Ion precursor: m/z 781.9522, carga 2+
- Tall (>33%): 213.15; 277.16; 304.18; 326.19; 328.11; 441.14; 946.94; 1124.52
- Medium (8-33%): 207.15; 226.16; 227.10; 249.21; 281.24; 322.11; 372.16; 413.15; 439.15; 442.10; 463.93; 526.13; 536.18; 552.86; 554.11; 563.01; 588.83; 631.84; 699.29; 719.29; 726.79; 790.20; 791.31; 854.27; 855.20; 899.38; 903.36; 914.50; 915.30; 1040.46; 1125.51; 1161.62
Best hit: IVILPQSIYFQNK
Certainty: 99%
Modifications: none | Formula: C75H119N17O19 | Share of listed intensity explained: 36% | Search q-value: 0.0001 | Neutral mass: 1561.890 Da
Peaks accounted for: 213.15 -> b(2), 326.19 -> b(3), 1124.52 -> y(9), 563.01 -> y(9)++, 1125.51 -> y(9) iso1, 439.15 -> b(4), 372.16 -> y(3)-NH3, 899.38 -> y(7), 536.18 -> y(4), 699.29 -> y(5)

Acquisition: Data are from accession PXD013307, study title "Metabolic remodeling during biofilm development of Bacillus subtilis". The biological source of the sample is Bacillus subtilis subsp. subtilis NCIB 3610 = ATCC 6051 = DSM 10. Experimental condition: strain: NCIB 3610; material: pellicle biofilm cells; time: 28 h. The digestion used trypsin. Fragmentation used: HCD. Fragment tolerance: 0.5 m/z.